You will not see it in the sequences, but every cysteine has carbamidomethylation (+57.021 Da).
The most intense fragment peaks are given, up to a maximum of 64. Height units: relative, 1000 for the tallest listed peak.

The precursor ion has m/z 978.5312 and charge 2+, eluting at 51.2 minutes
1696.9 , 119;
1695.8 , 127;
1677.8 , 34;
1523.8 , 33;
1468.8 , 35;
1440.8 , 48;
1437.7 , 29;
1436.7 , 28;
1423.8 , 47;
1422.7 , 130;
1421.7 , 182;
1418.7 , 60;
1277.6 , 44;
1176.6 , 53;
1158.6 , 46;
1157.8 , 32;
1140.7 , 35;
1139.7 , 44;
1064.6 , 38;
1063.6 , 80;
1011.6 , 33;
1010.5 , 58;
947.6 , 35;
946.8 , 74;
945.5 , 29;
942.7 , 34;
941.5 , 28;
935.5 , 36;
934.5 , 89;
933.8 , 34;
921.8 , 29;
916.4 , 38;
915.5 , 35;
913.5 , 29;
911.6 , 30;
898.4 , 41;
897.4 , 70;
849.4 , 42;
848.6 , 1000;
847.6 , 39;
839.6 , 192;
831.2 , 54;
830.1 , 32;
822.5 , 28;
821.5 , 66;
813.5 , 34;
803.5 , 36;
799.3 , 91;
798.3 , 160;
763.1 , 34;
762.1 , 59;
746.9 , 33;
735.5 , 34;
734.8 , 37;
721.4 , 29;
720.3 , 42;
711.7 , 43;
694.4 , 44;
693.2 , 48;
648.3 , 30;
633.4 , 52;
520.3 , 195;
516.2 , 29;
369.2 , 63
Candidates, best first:
1. LM[Oxidation]PGTYTLEITSIPLYK, 0.90
Chemical formula: C91H146N18O27S | Monoisotopic mass: 1955.0326 Da | From protein: Fibrillin-2 (FBN2, P35556) | Position in protein: 2863-2879 | Precursor neutral mass: 1955.048 Da | Order taken from the database: L1-M2, P3-T5, Y6-T7, P14-K17
Ions assigned:
520.3: y4+
633.4: y5+ +I
720.3: y6+ +S
821.5: y7+ +T
934.5: y8+ +I
1063.6: y9+ +E
1176.6: y10+ +L
1440.8: y12+ +YT
1695.8: y15+ +PGT
848.6: y15++
516.2: b5+
1436.7: b13+
803.5: y7-H2O+
1158.6: y10-H2O+
1523.8: y13-H2O+
839.6: y15-H2O++
1418.7: b13-H2O+
822.5: y7+ 13C
935.5: y8+ 13C
1064.6: y9+ 13C
1437.7: b13+ 13C
1696.9: y15+ 13C

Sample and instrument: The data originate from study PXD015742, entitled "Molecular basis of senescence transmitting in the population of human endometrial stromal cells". Organism(s): Homo sapiens. The study asks whether senescent human endometrial stromal cells transmit senescence to young cells through secreted factors. Conditioned media from young control cells and from H2O2-induced senescent cells were compared by shotgun secretome proteomics. Experimental condition: strain: endometrial stromal cells from menstrual blood; material: conditioned medium (secretome); treatment: untreated (young control); medium: serum-free DMEM/F12, 16 h conditioning. Cleavage enzyme: trypsin. Spectra were acquired on LTQ Orbitrap Velos. The fragment scans are low resolution (about ±0.5 m/z).